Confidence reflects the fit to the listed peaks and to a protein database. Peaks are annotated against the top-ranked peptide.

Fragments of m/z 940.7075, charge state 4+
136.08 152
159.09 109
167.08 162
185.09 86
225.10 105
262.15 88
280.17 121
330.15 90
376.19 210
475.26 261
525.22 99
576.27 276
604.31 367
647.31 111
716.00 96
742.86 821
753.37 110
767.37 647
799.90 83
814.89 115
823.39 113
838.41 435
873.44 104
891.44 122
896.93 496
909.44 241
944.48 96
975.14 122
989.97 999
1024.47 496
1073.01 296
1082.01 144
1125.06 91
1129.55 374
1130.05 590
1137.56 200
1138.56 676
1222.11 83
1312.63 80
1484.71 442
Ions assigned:
mz,ion
262.15,y2 +SR
376.19,y3 +N
475.26,y4 +V
604.31,y5 +E
767.37,y6 +Y
838.41,y7 +A
909.44,y8 +A
1024.47,y9 +D
1137.56,y10 +L
1484.71,y13 +PSY
742.86,y13 2+
891.44,y16 2+ +PSL
225.10,b2 +SH
525.22,b4 +WN
823.39,b14 2+
896.93,b15 2+ +F
989.97,b16 2+ +W
1082.01,b18 2+ +PS
1138.56,b19 2+ +L
1073.01,b18-H2O 2+
1129.55,b19-H2O 2+
1130.05,b19-NH3 2+
167.08,internal PS-H2O
185.09,internal PS
576.27,internal PSYLD
647.31,internal PSYLDA
136.08,imm(Y)
159.09,imm(W)
Suggested sequence: SHWNPEPEFHLISAFWPSLPSYLDAAYEVNSR (very high)
Modifications: none | Chemical formula: C176H243N43O50 | Mass error: +5.7 ppm | Intensity explained: 88% | Bonds covered: 16 of 31 | Taxon: Homo sapiens | Precursor neutral mass: 3758.801 Da | Order taken from the database: S1-H2, W3-N4, P5-A14, P17-S18, P20-Y22, S31-R32

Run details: The sample originates from Homo sapiens. Proteins were subjected to digestion with trypsin. Tandem mass spectra were obtained by HCD.